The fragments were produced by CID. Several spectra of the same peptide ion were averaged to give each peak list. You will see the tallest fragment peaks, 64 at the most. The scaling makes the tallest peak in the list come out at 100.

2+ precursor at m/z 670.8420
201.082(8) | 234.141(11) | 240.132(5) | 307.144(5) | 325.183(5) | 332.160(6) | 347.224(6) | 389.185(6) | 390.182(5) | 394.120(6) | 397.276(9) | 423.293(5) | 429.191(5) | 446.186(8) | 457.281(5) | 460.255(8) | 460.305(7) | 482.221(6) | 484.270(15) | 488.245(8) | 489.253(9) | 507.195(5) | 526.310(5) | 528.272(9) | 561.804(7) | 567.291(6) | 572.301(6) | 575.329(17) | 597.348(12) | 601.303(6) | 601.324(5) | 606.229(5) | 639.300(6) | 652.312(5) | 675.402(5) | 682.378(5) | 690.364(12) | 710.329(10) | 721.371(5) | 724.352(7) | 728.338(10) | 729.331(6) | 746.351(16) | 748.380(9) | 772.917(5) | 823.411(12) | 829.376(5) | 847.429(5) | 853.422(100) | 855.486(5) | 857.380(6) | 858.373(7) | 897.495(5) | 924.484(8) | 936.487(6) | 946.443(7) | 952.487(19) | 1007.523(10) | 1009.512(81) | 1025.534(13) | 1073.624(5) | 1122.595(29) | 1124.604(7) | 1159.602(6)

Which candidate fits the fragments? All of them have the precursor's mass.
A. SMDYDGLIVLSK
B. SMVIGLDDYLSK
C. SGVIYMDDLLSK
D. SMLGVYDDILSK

D, peptide SMLGVYDDILSK. The b and y ion matches total 4 for A, 7 for B, 5 for C and 13 for D.

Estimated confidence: 0.99
Ion assignments: y2 234.141; b3 332.160; y3 347.224; b4 389.185; internal-YDD 394.120; a5 460.255; y4 460.305; b5 488.245; y10++ 561.804; y5 575.329; y6 690.364; y7 853.422; y8 952.487; y9 1009.512; y10 1122.595